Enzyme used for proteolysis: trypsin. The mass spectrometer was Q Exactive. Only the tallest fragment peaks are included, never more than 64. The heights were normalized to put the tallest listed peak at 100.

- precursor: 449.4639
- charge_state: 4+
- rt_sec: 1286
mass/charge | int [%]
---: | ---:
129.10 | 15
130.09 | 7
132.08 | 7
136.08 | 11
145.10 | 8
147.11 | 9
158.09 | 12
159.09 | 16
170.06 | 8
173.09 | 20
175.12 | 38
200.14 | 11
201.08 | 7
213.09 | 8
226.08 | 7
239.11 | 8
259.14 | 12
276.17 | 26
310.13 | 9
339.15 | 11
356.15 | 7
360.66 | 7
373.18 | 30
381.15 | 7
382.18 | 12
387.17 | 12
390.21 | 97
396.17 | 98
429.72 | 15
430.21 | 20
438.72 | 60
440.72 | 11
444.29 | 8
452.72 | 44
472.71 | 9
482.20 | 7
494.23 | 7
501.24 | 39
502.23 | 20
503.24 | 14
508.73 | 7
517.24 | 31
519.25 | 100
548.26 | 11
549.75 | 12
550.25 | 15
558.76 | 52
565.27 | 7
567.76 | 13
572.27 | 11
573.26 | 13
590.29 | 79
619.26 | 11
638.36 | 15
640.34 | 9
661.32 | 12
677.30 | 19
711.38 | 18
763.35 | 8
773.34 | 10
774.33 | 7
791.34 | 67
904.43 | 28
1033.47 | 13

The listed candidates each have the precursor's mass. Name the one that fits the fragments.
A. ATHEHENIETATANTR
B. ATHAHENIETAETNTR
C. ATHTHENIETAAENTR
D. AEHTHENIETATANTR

ATHTHENIETAAENTR, candidate C. Totals of matched b and y ions: 4 for A, 5 for B, 17 for C and 4 for D.

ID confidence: 0.99
Annotated peaks: a2 (145.10), y1-17 (158.09), b2 (173.09), y1 (175.12), int. AE (201.08), int. TH (239.11), y2-17 (259.14), y2 (276.17), b6(2+) (339.15), y3-17 (373.18), int. HEN (381.15), b7-18(2+) (387.17), y3 (390.21), b7(2+) (396.17), b8(2+) (452.72), int. THEN (482.20), y9-17(2+) (494.23), y4-18 (501.24), y4-17 (502.23), b9-17(2+) (508.73), b9(2+) (517.24), y4 (519.25), b5 (548.26), b10-18(2+) (558.76), b10(2+) (567.76), y5-18 (572.27), y5-17 (573.26), y5 (590.29), y6 (661.32), b6 (677.30), a7 (763.35), b7-18 (773.34), b7 (791.34), b8 (904.43), b9 (1033.47)